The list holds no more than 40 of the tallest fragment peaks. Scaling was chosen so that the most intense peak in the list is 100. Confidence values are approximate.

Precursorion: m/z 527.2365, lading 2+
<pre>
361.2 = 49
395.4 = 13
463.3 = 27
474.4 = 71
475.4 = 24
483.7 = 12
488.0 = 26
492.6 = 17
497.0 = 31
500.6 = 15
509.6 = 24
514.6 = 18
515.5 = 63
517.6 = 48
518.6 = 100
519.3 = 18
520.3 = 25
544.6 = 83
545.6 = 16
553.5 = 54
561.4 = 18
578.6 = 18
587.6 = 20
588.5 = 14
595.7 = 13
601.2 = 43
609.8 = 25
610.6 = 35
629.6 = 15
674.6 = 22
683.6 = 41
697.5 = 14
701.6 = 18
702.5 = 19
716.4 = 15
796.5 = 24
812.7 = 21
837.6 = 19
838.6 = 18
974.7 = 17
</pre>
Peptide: WAVEDDYR (confidence 0.90)
Chemical formula: C47H64N12O16
Monoisotopic mass: 1052.4563 Da
Share of listed intensity explained: 16%
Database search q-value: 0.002
Protein's organism: Selaginella moellendorffii
Residues whose order the peaks leave open: W1-A2, V3-D5, Y7-R8
Fragment matches: 796.5: y6, 601.2: b5, 716.4: b6, 518.6: parent-H2O^2

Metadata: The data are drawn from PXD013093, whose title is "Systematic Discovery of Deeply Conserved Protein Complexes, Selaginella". The sample material stems from Selaginella moellendorffii. Sample conditions: run type: fraction series; material: green tissue; extract: native protein extract, size exclusion chromatography; fraction: SEC fraction 20. Digestion of the proteins employed trypsin. The instrument in this experiment was Orbitrap Fusion Lumos. Fragment m/z values are accurate only to about 0.5.